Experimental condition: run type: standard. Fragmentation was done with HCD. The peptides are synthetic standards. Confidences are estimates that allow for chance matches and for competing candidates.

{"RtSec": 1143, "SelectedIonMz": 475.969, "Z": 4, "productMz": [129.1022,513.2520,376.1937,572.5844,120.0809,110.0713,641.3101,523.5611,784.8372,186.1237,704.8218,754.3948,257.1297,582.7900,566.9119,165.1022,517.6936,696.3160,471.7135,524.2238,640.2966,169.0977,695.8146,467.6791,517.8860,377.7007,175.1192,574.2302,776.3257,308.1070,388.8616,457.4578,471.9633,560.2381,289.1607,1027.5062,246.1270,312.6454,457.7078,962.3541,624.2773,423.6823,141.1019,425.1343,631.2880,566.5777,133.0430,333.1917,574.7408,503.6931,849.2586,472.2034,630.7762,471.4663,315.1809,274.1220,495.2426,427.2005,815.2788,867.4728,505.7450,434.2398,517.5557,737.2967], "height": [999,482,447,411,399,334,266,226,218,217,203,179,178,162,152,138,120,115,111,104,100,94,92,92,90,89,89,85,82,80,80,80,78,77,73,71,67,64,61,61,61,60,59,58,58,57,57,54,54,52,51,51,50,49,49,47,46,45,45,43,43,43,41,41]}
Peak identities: 110.0713 Imm-H, 120.0809 Imm-F, 133.0430 Imm-C(cam), 169.0977 b2-NH3, 175.1192 y1, 186.1237 b2, 246.1270 int. C[+57.0215]I-CO, 257.1297 y4++, 274.1220 int. C[+57.0215]I, 289.1607 y2, 308.1070 int. FC[+57.0215], 312.6454 y5-NH3++, 315.1809 b3-H2O, 333.1917 b3, 376.1937 y3, 377.7007 y6++, 388.8616 y9+++, 427.2005 y10+++, 434.2398 y7++, 471.4663 parent-H2O++++, 471.7135 parent-NH3++++, 471.9633 parent-NH3++++ iso1, 495.2426 y4-H2O, 505.7450 y8-NH3++, 513.2520 y4, 517.6936 b8++, 523.5611 y12+++, 572.5844 y13+++, 574.2302 b9++, 582.7900 y9++, 624.2773 y5-NH3, 630.7762 b10++, 631.2880 y10-H2O++, 640.2966 y10++, 641.3101 y5, 695.8146 y11-H2O++, 696.3160 y11-NH3++, 704.8218 y11++, 737.2967 b6, 754.3948 y6, 776.3257 y12-NH3++, 784.8372 y12++, 867.4728 y7, 1027.5062 y8
Peptide call: GKFC[+57.0215]EDHC[+57.0215]ILQHSNR (confident)
Modifications: carbamidomethylation on C4 and carbamidomethylation on C8 | Explained intensity: 71% | Bonds covered: 13 of 14 | Observed mass: 1899.847 Da